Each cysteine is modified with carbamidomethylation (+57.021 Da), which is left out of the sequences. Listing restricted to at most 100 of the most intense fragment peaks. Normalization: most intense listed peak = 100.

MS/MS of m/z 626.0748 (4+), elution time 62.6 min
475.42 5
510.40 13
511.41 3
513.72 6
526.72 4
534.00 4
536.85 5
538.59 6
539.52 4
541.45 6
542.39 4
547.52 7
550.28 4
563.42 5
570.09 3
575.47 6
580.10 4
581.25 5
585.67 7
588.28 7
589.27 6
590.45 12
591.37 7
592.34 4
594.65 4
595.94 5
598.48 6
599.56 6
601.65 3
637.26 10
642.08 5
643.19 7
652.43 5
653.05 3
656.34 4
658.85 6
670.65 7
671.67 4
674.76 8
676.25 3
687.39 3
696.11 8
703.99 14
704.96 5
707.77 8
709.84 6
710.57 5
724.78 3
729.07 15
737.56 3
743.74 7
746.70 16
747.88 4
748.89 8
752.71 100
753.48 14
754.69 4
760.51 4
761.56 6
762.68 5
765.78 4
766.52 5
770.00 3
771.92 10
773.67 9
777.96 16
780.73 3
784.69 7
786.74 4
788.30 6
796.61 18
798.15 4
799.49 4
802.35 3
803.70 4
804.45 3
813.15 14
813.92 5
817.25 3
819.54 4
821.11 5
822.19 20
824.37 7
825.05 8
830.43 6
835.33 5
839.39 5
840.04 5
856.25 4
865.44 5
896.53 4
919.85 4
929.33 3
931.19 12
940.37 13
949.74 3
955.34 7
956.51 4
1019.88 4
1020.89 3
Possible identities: {"GLGFSIAGGVGNQHIPGDNSIYVTK": 0.85}
Formula: C111H173N31O35 | Calculated monoisotopic mass: 2500.2710 Da | Precursor error: -0.4 ppm | Share of listed intensity explained: 14% | Neutral mass: 2500.270 Da
Assignments:
y4: 510.40
y4+i: 511.41
b15-H2O(2+): 696.11
y23(3+): 777.96
y15-H2O(2+): 813.15
y15(2+): 822.19
b20-H2O(2+): 931.19
b20(2+): 940.37

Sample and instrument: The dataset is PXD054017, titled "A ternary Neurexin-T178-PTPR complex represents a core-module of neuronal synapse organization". Species in the dataset: Mus musculus and Rattus norvegicus. The sample: material: brain membrane fraction; treatment: affinity purification with anti-NRX1A; method: Orbitrap Elite, CID top10. The protein sample was treated with trypsin for digestion. The fragments were produced by CID. Fragment m/z values are accurate only to about 0.5.